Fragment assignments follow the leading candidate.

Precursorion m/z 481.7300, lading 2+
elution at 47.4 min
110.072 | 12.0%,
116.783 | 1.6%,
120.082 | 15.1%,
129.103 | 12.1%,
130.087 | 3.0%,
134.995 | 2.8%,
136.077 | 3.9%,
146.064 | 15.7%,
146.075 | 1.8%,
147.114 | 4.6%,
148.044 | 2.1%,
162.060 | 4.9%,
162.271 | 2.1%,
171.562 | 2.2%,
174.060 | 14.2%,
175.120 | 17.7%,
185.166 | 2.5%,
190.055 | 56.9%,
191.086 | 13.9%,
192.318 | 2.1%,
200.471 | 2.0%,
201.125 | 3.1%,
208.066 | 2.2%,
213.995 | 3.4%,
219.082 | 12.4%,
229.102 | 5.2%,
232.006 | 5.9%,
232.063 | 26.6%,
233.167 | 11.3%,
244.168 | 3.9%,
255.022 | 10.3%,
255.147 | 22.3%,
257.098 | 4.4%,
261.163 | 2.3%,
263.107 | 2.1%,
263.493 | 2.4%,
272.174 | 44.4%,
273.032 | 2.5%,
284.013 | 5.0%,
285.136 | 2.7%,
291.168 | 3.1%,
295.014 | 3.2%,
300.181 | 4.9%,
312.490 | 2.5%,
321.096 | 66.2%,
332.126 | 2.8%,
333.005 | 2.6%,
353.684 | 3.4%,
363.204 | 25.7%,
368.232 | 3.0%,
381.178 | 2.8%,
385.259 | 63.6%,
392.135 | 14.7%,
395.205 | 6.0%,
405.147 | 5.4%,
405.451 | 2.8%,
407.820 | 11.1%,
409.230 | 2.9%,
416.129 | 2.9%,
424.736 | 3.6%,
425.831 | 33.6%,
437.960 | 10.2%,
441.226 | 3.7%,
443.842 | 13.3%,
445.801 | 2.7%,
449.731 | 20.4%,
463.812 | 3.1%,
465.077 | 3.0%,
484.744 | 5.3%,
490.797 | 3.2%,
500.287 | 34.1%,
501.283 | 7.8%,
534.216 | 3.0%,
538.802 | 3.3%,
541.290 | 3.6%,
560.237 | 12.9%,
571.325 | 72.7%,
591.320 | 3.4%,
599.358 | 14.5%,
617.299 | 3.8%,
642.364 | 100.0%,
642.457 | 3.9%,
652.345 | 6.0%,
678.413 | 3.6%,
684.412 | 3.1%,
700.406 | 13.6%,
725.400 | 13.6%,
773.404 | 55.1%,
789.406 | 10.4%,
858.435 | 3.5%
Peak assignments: {"175.120": "y1 +R", "272.174": "y2 +P", "385.259": "y3 +I", "500.287": "y4 +D", "571.325": "y5 +A", "642.364": "y6 +A", "773.404": "y7 +M", "190.055": "b1 +(+42.01)-M(+15.99)", "321.096": "b2 +M", "392.135": "b3 +A", "255.147": "y2-NH3", "368.232": "y3-NH3", "257.098": "b2-CH4SO", "162.060": "a1", "449.731": "p-CH4SO++"}
What it could be: {"(+42.01)-M(+15.99)MAADIPR": "more likely than not", "(+42.01)-MM(+15.99)AADIPR": "less likely"}
Precursor neutral mass: 961.445 Da

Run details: The sample was obtained from Homo sapiens. Digestion: trypsin. Spectra were acquired by HCD fragmentation.